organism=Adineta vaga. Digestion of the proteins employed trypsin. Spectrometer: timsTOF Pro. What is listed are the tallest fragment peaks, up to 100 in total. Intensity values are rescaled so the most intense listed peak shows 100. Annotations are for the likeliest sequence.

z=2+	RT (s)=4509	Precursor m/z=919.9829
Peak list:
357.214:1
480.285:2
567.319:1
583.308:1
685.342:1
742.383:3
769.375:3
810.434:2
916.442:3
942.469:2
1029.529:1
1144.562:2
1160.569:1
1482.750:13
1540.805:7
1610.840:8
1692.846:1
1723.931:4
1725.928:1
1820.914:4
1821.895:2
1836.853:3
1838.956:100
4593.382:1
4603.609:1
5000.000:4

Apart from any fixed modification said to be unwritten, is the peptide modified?
No, there is none to report.

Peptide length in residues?
Its length is 16 residues.

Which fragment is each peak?
b3 357.214, y4 480.285, b5 583.308, y7 769.375, b7 810.434, y8 916.442, y9 1029.529, y13 1482.750, y14 1610.840, b15 1692.846, y15 1723.931, p 1838.956

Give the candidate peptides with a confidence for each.
DLKPENLLFSSDGYLK
Confidence in the match: 99%

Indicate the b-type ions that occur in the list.
b3, b5, b7 and b15.

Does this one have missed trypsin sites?
Zero missed sites.